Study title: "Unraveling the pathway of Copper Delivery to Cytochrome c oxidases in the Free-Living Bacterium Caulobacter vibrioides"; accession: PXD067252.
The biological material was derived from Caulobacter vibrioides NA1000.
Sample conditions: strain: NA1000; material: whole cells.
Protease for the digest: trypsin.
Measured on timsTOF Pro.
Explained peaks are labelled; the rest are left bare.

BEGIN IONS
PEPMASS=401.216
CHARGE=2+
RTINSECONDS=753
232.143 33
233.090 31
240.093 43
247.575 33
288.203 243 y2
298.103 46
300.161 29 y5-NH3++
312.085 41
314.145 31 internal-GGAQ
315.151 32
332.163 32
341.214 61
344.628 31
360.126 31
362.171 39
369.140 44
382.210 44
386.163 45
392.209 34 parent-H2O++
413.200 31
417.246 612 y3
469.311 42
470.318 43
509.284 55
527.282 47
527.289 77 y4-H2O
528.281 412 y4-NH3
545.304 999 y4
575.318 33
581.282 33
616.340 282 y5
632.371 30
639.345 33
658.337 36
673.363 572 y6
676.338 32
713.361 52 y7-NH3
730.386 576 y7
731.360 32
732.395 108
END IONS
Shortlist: {"AGGAQEIR": 0.99}
Modifications: none | Chemical formula: C32H56N12O12 | Protein match: Uncharacterized protein (CCNA_02295, A0A0H3C8Q2) | Position in protein: 64-71 | Protein's organism: Caulobacter vibrioides